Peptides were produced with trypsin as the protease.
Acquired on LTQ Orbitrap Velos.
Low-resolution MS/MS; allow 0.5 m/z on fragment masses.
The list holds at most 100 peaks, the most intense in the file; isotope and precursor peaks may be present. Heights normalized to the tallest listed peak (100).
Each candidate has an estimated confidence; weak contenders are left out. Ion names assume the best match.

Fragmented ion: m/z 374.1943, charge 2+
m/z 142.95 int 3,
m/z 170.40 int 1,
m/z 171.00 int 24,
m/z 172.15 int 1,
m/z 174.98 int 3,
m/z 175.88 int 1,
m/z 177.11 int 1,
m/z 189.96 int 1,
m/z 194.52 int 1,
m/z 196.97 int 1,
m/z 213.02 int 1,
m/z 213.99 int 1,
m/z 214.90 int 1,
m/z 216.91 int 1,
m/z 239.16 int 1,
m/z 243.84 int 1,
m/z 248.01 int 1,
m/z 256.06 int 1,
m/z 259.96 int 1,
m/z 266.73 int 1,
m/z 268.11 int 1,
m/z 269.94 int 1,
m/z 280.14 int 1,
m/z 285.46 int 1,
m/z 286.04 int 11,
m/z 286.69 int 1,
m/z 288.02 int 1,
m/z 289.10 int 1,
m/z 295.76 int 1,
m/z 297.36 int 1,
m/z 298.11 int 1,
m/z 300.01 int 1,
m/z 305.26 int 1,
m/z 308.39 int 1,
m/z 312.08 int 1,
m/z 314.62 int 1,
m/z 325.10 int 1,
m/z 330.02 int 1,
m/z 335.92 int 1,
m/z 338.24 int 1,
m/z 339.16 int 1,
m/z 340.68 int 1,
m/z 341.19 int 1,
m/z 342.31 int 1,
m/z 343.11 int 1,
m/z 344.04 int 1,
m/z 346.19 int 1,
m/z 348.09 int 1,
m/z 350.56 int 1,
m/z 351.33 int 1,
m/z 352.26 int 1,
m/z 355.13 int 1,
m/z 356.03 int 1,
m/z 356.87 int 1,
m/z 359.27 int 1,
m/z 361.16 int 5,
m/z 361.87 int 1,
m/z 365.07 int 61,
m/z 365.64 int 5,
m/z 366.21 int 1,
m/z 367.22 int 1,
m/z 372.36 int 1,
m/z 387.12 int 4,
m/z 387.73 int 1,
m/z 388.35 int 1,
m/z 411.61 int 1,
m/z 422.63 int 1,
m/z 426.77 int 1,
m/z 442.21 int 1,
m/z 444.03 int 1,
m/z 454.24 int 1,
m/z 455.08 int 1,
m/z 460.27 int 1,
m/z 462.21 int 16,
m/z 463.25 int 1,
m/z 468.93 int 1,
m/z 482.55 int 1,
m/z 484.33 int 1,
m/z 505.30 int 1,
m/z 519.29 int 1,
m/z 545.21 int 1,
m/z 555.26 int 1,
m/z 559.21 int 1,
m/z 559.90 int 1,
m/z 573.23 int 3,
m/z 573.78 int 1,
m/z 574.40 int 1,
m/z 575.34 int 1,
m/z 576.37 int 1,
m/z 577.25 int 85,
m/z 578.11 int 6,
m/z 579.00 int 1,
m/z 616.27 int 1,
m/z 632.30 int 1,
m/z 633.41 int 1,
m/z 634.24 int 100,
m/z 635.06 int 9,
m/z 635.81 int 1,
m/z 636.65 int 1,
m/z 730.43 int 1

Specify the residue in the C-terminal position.
Arginine, symbol R.

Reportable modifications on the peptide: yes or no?
No, there is none to report.

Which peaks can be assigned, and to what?
174.98 → y1
462.21 → y4
577.25 → y5
634.24 → y6
171.00 → b2
286.04 → b3
573.23 → b6
142.95 → a2
365.07 → precursor-18^2
463.25 → y4 13C
578.11 → y5 13C
635.06 → y6 13C

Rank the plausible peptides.
IGDALCR (prob. 0.98)

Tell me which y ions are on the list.
y1, y4, y5 and y6.

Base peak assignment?
m/z 634.24 is due to y6, that is, the last 6 residues (GDALCR), charge 1+.